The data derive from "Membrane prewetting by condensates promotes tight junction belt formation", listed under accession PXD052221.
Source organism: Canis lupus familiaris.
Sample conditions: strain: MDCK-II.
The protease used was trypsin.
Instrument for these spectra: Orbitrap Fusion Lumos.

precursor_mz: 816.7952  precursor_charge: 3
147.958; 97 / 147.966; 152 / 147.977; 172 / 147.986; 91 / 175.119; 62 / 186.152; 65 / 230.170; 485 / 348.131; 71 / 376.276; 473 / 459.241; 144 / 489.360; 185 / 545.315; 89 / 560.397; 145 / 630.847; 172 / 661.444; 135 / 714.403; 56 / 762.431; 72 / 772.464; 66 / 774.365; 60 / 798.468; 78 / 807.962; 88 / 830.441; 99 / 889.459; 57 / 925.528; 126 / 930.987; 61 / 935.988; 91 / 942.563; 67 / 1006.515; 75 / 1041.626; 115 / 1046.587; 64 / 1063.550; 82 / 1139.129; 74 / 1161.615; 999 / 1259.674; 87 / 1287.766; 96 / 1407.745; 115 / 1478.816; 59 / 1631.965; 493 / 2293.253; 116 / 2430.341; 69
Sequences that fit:
1. [TMT6plex]-NDTK[TMT6plex]EDVFVH[Oxidation]QTAIK[TMT6plex]: 90%
Modifications: a TMT 6/10/11-plex tag on the N-terminus, a TMT 6/10/11-plex tag on K4, oxidation on H10 and a TMT 6/10/11-plex tag on K15
Theoretical neutral mass: 2447.3629 Da
Error: +0.4 ppm
Matched intensity: 59%
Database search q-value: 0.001
Order not fixed by the main ion series: N1-D2, T3-E5
Fragment annotation:
- 376.276: y1
- 489.360: y2
- 560.397: y3
- 661.444: y4
- 942.563: y6
- 1041.626: y7
- 1287.766: y9
- 459.241: b2
- 1046.587: b5
- 1161.615: b6
- 630.847: b7^2+
- 1407.745: b8
- 830.441: b10^2+
- 925.528: y6-NH3
- 935.988: b12-H2O^2+
- 230.170: whole tag